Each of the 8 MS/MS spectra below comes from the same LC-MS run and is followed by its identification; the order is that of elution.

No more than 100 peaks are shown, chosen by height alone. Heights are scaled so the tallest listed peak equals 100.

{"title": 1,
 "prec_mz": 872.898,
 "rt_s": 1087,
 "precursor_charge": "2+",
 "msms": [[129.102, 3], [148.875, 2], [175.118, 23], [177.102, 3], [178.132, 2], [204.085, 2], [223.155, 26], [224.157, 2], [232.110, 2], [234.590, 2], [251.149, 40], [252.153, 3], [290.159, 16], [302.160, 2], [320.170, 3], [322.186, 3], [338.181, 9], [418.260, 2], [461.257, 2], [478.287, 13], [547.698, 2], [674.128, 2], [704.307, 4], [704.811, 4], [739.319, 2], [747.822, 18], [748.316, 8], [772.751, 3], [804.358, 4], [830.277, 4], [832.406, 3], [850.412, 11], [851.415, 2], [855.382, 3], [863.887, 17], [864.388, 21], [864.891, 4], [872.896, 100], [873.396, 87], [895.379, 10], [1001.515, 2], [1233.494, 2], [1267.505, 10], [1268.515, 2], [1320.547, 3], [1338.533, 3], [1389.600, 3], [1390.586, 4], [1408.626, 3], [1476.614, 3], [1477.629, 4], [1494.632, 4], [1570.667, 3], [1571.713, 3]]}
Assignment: HLSPESEDEQDFRR 0.90
Labelled peaks: 175.118 -> y_1; 223.155 -> a_2; 224.157 -> a_2 13C; 251.149 -> b_2; 252.153 -> b_2 13C; 320.170 -> b_3-H2O; 338.181 -> b_3; 461.257 -> y_3-NH3; 478.287 -> y_3; 704.307 -> y_11++; 704.811 -> y_11++ 13C; 747.822 -> y_12++; 804.358 -> y_13++; 832.406 -> y_6-H2O; 850.412 -> y_6; 851.415 -> y_6 13C; 863.887 -> precursor-H2O++; 864.388 -> precursor-NH3++; 864.891 -> precursor-NH3++ 13C; 872.896 -> precursor++; 873.396 -> precursor++ 13C; 895.379 -> b_8; 1267.505 -> b_11; 1268.515 -> b_11 13C; 1389.600 -> y_11-H2O; 1390.586 -> y_11-NH3; 1494.632 -> y_12; 1570.667 -> b_13

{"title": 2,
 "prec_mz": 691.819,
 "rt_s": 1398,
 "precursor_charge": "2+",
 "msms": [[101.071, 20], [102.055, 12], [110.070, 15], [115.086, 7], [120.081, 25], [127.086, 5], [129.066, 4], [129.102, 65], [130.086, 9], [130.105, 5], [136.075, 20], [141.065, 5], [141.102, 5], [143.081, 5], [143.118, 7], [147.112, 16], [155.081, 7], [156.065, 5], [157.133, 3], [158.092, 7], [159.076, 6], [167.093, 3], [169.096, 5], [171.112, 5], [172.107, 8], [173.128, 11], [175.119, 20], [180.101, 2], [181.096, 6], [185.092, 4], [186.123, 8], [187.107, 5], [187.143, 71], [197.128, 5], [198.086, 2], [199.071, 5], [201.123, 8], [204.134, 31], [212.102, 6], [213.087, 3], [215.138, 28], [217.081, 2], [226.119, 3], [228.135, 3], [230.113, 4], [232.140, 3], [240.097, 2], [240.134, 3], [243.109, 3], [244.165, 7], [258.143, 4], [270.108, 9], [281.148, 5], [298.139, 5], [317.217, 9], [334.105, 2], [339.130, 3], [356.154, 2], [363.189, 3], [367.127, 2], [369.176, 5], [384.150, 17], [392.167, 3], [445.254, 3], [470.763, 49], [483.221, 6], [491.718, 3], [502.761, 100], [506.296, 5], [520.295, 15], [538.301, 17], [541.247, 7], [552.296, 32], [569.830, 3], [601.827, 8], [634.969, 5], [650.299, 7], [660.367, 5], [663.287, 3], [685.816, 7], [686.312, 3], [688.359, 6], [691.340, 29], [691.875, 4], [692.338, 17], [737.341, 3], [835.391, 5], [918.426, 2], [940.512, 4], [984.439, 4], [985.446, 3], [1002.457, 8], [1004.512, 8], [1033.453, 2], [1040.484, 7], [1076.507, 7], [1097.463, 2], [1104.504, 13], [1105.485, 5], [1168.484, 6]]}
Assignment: TLADM[Oxidation]M[Oxidation]ENQLGK 0.99
Labelled peaks: 101.071 -> Q immonium; 102.055 -> E immonium; 129.102 -> y_1-H2O; 130.086 -> y_1-NH3; 130.105 -> y_1-H2O 13C; 147.112 -> y_1; 186.123 -> y_2-H2O; 187.107 -> y_2-NH3; 187.143 -> a_2; 197.128 -> b_2-H2O; 204.134 -> y_2; 215.138 -> b_2; 317.217 -> y_3; 334.105 -> internal ADM[Oxidation]; 491.718 -> y_8++; 688.359 -> y_6; 835.391 -> y_7; 918.426 -> y_8-CH4SO; 1033.453 -> y_9-CH4SO; 1097.463 -> y_9; 1168.484 -> y_10

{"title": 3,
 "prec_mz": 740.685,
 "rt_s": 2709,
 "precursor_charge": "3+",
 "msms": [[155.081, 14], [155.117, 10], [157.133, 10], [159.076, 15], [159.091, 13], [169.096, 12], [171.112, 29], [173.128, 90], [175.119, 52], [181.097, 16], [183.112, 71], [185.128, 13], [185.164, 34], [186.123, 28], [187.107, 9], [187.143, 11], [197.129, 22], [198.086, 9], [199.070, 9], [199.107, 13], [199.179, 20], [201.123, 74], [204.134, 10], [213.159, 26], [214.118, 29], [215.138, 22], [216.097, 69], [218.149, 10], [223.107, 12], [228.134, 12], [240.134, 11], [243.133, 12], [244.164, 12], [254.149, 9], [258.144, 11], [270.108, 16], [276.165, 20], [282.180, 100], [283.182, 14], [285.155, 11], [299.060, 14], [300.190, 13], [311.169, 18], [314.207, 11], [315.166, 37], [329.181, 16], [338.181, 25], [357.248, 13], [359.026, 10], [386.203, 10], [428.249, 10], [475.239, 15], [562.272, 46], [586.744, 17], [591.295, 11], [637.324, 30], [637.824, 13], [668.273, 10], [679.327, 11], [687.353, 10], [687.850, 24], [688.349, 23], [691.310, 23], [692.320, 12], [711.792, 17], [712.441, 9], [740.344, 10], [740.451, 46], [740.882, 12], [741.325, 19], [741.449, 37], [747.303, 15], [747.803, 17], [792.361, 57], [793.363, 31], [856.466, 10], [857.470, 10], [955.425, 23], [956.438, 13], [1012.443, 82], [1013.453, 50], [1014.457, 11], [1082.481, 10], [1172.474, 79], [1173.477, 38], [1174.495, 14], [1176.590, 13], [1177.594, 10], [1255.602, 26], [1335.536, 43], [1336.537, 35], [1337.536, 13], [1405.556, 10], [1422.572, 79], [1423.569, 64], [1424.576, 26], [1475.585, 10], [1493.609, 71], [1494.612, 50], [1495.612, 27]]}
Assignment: VTVLTNVASYC[Carbamidomethyl]GYTESHYR 0.99
Labelled peaks: 159.076 -> internal AS; 171.112 -> internal VA; 173.128 -> a_2; 175.119 -> y_1; 183.112 -> b_2-H2O; 185.164 -> internal VL-CO; 186.123 -> internal NV-CO; 187.143 -> internal LT-CO; 197.129 -> internal LT-H2O; 198.086 -> internal TN-H2O; 201.123 -> b_2; 213.159 -> internal VL; 214.118 -> internal NV; 215.138 -> internal LT; 216.097 -> internal TN; 240.134 -> internal VAS-H2O; 258.144 -> internal VAS; 282.180 -> b_3-H2O; 283.182 -> b_3-H2O 13C; 285.155 -> internal NVA; 300.190 -> b_3; 311.169 -> internal LTN-H2O; 314.207 -> internal TVL; 315.166 -> internal TNV; 329.181 -> internal LTN; 338.181 -> y_2; 386.203 -> internal TNVA; 428.249 -> internal VLTN; 475.239 -> y_3; 562.272 -> y_4; 586.744 -> y_9++; 668.273 -> y_10++; 691.310 -> y_5; 692.320 -> y_5 13C; 711.792 -> y_11++; 747.303 -> y_12++; 747.803 -> y_12++ 13C; 792.361 -> y_6; 793.363 -> y_6 13C; 955.425 -> y_7; 1012.443 -> y_8; 1013.453 -> y_8 13C; 1014.457 -> y_8 13C2; 1172.474 -> y_9; 1173.477 -> y_9 13C; 1335.536 -> y_10; 1336.537 -> y_10 13C; 1337.536 -> y_10 13C2; 1405.556 -> y_11-NH3; 1422.572 -> y_11; 1423.569 -> y_11 13C; 1424.576 -> y_11 13C2; 1475.585 -> y_12-H2O; 1493.609 -> y_12; 1494.612 -> y_12 13C; 1495.612 -> y_12 13C2

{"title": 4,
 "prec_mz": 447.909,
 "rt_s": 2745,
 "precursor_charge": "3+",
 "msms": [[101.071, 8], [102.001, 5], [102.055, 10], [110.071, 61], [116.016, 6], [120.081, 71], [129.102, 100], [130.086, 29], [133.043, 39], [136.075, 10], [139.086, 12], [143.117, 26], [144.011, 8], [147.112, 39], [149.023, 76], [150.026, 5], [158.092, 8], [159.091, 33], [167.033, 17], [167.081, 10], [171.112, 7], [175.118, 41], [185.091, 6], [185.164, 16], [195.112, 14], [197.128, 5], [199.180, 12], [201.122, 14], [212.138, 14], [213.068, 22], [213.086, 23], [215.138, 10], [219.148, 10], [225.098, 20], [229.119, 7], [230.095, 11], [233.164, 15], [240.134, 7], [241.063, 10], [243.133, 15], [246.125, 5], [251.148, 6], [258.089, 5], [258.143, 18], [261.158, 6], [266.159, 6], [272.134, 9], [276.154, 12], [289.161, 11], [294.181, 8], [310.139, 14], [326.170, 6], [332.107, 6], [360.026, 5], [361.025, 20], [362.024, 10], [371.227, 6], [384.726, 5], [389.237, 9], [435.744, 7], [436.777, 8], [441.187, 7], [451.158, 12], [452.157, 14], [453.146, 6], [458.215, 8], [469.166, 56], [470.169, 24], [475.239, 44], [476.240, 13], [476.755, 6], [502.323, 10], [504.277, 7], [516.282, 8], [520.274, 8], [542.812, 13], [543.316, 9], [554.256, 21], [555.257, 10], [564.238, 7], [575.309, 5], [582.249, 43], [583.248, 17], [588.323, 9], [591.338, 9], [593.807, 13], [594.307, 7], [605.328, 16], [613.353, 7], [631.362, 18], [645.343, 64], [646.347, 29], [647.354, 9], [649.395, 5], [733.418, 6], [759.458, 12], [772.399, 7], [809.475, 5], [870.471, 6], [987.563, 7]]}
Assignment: C[Carbamidomethyl]PPDLKELLEK 0.99
Labelled peaks: 102.055 -> E immonium; 129.102 -> y_1-H2O; 130.086 -> y_1-NH3; 133.043 -> a_1; 147.112 -> y_1; 230.095 -> a_2; 258.089 -> b_2; 258.143 -> y_2-H2O; 276.154 -> y_2; 371.227 -> y_3-H2O; 389.237 -> y_3; 436.777 -> y_7++; 452.157 -> b_4-H2O; 502.323 -> y_4; 542.812 -> y_9++; 543.316 -> y_9++ 13C; 591.338 -> y_10++; 613.353 -> y_5-H2O; 631.362 -> y_5; 759.458 -> y_6; 987.563 -> y_8

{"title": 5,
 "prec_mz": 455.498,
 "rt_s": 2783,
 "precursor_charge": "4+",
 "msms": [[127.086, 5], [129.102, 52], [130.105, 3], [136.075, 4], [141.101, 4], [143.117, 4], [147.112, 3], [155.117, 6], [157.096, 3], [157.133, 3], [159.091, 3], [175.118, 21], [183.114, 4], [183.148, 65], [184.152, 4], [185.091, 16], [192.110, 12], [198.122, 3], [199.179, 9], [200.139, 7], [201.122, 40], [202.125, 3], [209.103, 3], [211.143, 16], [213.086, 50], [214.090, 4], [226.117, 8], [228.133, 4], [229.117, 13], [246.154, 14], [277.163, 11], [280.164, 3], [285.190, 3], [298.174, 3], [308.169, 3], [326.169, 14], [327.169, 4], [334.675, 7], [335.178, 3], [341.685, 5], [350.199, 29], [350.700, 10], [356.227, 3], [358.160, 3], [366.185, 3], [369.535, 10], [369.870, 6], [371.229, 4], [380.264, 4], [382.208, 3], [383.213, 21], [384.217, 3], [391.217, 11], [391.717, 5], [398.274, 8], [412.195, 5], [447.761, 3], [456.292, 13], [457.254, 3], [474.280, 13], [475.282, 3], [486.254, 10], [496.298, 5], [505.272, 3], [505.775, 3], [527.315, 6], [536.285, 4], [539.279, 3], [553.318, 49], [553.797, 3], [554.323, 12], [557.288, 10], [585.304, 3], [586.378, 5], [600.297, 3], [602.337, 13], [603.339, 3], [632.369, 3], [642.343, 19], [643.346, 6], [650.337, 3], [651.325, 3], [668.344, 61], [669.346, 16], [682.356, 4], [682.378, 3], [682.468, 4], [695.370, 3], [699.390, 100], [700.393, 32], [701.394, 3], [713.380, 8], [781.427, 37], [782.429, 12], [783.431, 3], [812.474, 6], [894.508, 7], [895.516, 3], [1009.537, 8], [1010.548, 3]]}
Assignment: GVKIEDAPDIIDGLHAR 0.99
Labelled peaks: 129.102 -> a_2; 130.105 -> a_2 13C; 157.096 -> b_2; 175.118 -> y_1; 185.091 -> internal PD-CO; 192.110 -> y_3++; 201.122 -> internal DI-CO; 202.125 -> internal DI-CO 13C; 209.103 -> internal HA; 213.086 -> internal PD; 214.090 -> internal PD 13C; 229.117 -> internal DI; 246.154 -> y_2; 277.163 -> y_5++; 285.190 -> b_3; 308.169 -> internal GLH; 326.169 -> internal PDI; 334.675 -> y_6++; 335.178 -> y_6++ 13C; 358.160 -> internal IED; 366.185 -> y_3-NH3; 369.535 -> y_10+++; 369.870 -> y_10+++ 13C; 371.229 -> internal KIE; 380.264 -> b_4-H2O; 382.208 -> y_7-H2O++; 383.213 -> y_3; 384.217 -> y_3 13C; 391.217 -> y_7++; 391.717 -> y_7++ 13C; 398.274 -> b_4; 447.761 -> y_8++; 486.254 -> internal KIED; 496.298 -> y_4; 505.272 -> y_9++; 505.775 -> y_9++ 13C; 527.315 -> b_5; 536.285 -> y_5-NH3; 553.318 -> y_5; 553.797 -> y_10++; 554.323 -> y_5 13C; 642.343 -> b_6; 643.346 -> b_6 13C; 650.337 -> y_6-H2O; 668.344 -> y_6; 669.346 -> y_6 13C; 695.370 -> b_7-H2O; 713.380 -> b_7; 781.427 -> y_7; 782.429 -> y_7 13C; 783.431 -> y_7 13C2; 894.508 -> y_8; 895.516 -> y_8 13C; 1009.537 -> y_9; 1010.548 -> y_9 13C

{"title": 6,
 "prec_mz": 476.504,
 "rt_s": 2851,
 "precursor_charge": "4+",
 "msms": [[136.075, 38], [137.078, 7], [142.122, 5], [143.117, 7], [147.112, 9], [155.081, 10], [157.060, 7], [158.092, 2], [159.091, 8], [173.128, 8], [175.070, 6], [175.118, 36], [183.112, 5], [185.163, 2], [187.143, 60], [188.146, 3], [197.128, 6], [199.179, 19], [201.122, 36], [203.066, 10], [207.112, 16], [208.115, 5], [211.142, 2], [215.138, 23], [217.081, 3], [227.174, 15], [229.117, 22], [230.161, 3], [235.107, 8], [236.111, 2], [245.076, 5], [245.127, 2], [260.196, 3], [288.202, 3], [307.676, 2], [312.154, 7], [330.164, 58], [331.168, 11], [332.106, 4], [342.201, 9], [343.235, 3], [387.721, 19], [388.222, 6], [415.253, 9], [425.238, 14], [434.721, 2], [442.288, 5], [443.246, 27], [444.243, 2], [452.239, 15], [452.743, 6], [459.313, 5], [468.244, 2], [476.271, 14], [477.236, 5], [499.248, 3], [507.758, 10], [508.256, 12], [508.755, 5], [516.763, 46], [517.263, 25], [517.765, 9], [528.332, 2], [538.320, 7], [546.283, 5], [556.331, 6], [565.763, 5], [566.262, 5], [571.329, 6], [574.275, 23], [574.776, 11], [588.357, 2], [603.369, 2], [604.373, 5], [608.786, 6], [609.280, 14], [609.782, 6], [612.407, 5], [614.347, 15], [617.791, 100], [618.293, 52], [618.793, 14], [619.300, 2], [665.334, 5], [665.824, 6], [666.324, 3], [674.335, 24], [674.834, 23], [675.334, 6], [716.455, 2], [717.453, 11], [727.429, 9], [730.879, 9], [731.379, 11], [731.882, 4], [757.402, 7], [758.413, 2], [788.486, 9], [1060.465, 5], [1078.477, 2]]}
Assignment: TIDLLISDEEWEKRR 0.99
Labelled peaks: 158.092 -> y_1-NH3; 159.091 -> W immonium; 173.128 -> internal IS-CO; 175.070 -> internal SD-CO; 175.118 -> y_1; 183.112 -> internal IS-H2O; 187.143 -> a_2; 188.146 -> a_2 13C; 197.128 -> b_2-H2O; 199.179 -> internal LL-CO; 201.122 -> internal IS; 203.066 -> internal SD; 215.138 -> b_2; 217.081 -> internal DE-CO; 227.174 -> internal LL; 229.117 -> internal ID; 230.161 -> y_3++; 245.076 -> internal DE; 312.154 -> b_3-H2O; 330.164 -> b_3; 331.168 -> b_3 13C; 332.106 -> internal SDE; 342.201 -> internal IDL; 387.721 -> y_5++; 388.222 -> y_5++ 13C; 415.253 -> a_4; 425.238 -> b_4-H2O; 442.288 -> y_3-NH3; 443.246 -> b_4; 452.239 -> y_6++; 452.743 -> y_6++ 13C; 459.313 -> y_3; 507.758 -> y_7-H2O++; 508.256 -> y_7-H2O++ 13C; 508.755 -> y_7-H2O++ 13C2; 516.763 -> y_7++; 517.263 -> y_7++ 13C; 517.765 -> y_7++ 13C2; 538.320 -> b_5-H2O; 556.331 -> b_5; 565.763 -> y_8-NH3++; 566.262 -> y_8-NH3++ 13C; 571.329 -> y_4-NH3; 574.275 -> y_8++; 574.776 -> y_8++ 13C; 588.357 -> y_4; 608.786 -> y_9-H2O++; 609.280 -> y_9-NH3++; 609.782 -> y_9-NH3++ 13C; 617.791 -> y_9++; 618.293 -> y_9++ 13C; 618.793 -> y_9++ 13C2; 619.300 -> y_9++ 13C3; 665.334 -> y_10-H2O++; 665.824 -> y_10-NH3++; 666.324 -> y_10-NH3++ 13C; 674.335 -> y_10++; 674.834 -> y_10++ 13C; 675.334 -> y_10++ 13C2; 730.879 -> y_11++; 731.379 -> y_11++ 13C; 731.882 -> y_11++ 13C2; 757.402 -> y_5-NH3

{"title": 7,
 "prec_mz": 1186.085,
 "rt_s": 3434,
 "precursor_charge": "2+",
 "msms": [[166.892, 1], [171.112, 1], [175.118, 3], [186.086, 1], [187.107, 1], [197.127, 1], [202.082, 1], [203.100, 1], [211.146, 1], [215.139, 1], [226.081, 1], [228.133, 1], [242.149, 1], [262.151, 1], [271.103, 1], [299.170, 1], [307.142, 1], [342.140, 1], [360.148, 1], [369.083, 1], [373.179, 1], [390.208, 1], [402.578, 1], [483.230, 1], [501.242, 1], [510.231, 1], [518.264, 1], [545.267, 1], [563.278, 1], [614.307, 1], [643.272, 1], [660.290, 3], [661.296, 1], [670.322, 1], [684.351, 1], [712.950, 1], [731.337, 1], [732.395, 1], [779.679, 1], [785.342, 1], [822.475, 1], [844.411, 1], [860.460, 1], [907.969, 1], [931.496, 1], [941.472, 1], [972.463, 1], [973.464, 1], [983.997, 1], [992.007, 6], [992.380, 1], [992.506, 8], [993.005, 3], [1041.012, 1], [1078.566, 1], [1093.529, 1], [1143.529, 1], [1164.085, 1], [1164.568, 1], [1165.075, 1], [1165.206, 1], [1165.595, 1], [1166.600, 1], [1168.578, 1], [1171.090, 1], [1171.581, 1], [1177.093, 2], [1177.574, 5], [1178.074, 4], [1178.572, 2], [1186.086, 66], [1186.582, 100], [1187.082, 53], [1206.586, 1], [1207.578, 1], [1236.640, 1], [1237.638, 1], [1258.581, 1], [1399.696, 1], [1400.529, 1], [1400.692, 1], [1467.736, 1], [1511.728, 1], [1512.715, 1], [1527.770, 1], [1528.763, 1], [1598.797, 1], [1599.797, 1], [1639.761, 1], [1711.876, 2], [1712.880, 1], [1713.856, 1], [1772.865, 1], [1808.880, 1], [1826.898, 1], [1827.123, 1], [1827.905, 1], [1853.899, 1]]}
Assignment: SVSDRDLAQYASFAQTLQQSR 0.99
Labelled peaks: 175.118 -> y_1; 187.107 -> b_2; 197.127 -> internal TL-H2O; 215.139 -> internal TL; 242.149 -> internal LQ; 262.151 -> y_2; 373.179 -> y_3-NH3; 390.208 -> y_3; 501.242 -> y_4-NH3; 518.264 -> y_4; 545.267 -> b_5; 643.272 -> b_6-NH3; 660.290 -> b_6; 661.296 -> b_6 13C; 732.395 -> y_6; 844.411 -> b_8; 860.460 -> y_7; 931.496 -> y_8; 972.463 -> b_9; 973.464 -> b_9 13C; 992.007 -> y_17++; 992.506 -> y_17++ 13C; 993.005 -> y_17++ 13C2; 1041.012 -> y_18-NH3++; 1078.566 -> y_9; 1165.595 -> y_10; 1166.600 -> y_10 13C; 1177.093 -> precursor-H2O++; 1177.574 -> precursor-NH3++; 1178.074 -> precursor-NH3++ 13C; 1178.572 -> a_11; 1186.086 -> precursor++; 1186.582 -> precursor++ 13C; 1187.082 -> precursor++ 13C2; 1206.586 -> b_11; 1236.640 -> y_11; 1237.638 -> y_11 13C; 1399.696 -> y_12; 1400.692 -> y_12 13C; 1511.728 -> b_14; 1527.770 -> y_13; 1528.763 -> y_13 13C; 1598.797 -> y_14; 1599.797 -> y_14 13C; 1639.761 -> b_15; 1711.876 -> y_15; 1712.880 -> y_15 13C; 1808.880 -> y_16-H2O; 1826.898 -> y_16; 1827.905 -> y_16 13C; 1853.899 -> b_17

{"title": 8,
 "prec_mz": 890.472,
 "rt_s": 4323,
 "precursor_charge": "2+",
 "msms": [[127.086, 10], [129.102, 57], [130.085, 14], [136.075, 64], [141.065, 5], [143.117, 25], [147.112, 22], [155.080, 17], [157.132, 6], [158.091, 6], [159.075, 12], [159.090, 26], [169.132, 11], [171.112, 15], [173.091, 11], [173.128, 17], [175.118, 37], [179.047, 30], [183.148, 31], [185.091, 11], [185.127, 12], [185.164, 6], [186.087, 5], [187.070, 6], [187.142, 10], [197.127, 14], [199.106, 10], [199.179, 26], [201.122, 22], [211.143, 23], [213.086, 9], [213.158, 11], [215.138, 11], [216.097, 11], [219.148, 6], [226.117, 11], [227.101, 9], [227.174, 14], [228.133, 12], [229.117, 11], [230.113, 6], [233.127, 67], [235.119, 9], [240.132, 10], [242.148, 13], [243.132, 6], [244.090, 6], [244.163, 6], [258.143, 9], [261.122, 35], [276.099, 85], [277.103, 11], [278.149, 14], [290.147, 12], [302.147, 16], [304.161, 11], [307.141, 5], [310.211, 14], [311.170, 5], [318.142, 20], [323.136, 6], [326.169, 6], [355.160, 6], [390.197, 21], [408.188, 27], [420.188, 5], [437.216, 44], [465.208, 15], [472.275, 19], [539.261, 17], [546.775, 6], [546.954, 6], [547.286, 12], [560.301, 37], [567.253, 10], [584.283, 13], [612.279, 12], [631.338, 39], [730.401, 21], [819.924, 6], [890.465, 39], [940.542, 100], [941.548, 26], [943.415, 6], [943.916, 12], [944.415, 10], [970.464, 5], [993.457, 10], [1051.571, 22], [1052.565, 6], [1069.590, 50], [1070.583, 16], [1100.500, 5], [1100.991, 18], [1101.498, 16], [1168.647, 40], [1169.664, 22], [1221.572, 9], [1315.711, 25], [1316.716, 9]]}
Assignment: FGPYFVEPIVAGLNEK 0.99
Labelled peaks: 129.102 -> y_1-H2O; 130.085 -> y_1-NH3; 136.075 -> Y immonium; 147.112 -> y_1; 228.133 -> internal VAG; 242.148 -> internal AGL; 258.143 -> y_2-H2O; 302.147 -> b_3; 310.211 -> internal PIV; 318.142 -> internal GPY; 326.169 -> internal VEP; 390.197 -> y_3; 408.188 -> internal PYF; 437.216 -> a_4; 465.208 -> b_4; 560.301 -> y_5; 584.283 -> a_5; 612.279 -> b_5; 631.338 -> y_6; 730.401 -> y_7; 890.465 -> precursor++; 940.542 -> y_9; 941.548 -> y_9 13C; 1051.571 -> y_10-H2O; 1052.565 -> y_10-H2O 13C; 1069.590 -> y_10; 1168.647 -> y_11; 1315.711 -> y_12; 1316.716 -> y_12 13C

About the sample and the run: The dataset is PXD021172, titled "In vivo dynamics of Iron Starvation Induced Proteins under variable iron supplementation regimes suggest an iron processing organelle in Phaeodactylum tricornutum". Organism of origin: Phaeodactylum tricornutum. The study follows the in vivo localisation of fluorescently tagged iron starvation induced proteins in the diatom Phaeodactylum tricornutum under different iron sources and iron status. A global proteomic analysis compared iron-deficient cells with iron-deficient cells exposed to the siderophore-analogue gallium-desferrichrome (Ga(III)-DFCH) to identify cellular responses to siderophores. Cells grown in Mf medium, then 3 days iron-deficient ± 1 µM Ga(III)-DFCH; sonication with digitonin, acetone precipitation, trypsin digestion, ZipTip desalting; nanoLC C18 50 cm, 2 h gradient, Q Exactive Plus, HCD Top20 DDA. Sample details: material: cells. The protein sample was treated with trypsin for digestion. Instrument | Q Exactive Plus.